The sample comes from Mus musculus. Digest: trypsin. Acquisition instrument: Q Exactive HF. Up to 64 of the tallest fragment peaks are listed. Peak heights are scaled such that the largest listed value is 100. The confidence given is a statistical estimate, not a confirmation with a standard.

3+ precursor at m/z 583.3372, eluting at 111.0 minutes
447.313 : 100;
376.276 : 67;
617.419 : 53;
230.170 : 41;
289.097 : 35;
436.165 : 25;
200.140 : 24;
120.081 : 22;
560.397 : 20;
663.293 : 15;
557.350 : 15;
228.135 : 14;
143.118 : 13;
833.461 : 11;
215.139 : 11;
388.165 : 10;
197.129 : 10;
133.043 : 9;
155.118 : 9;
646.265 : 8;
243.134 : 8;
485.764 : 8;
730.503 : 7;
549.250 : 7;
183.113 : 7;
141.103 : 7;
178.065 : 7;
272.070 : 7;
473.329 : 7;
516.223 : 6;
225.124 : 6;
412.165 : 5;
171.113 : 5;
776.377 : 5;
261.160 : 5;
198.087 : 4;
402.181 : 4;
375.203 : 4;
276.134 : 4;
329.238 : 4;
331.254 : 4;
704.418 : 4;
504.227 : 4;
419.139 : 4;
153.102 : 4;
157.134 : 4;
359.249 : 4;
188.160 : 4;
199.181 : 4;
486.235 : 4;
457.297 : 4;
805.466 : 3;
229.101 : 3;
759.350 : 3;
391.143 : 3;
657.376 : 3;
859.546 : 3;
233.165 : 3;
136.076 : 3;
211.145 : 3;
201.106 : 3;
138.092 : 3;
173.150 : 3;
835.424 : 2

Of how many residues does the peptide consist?
Residues: 13.

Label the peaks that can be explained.
y1 +K[+229.1629] at 376.276; y2 +A at 447.313; y3 +L at 560.397; y4 +G at 617.419; y5 +I at 730.503; y6 +E at 859.546; b2 +NI at 228.135; b3 +C[+57.0215] at 388.165; b4 +Q at 516.223; b5 +F at 663.293; b6 +L at 776.377; y1-NH3 at 359.249; b5-NH3 at 646.265; b6-NH3 at 759.350; a2 at 200.140; IG-CO internal at 143.118; IG internal at 171.113; IE-CO internal at 215.139; IE-H2O internal at 225.124; FL-CO internal at 233.165; IE internal at 243.134; FL internal at 261.160; QF internal at 276.134; C[+57.0215]Q internal at 289.097; IC[+57.0215]Q internal at 402.181; C[+57.0215]QF internal at 436.165; IC[+57.0215]QF internal at 549.250; F immonium at 120.081; C(cam) immonium at 133.043; cleaved tag at 230.170

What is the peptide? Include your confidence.
NIC[+57.0215]QFLIEIGLAK[+229.1629] 99%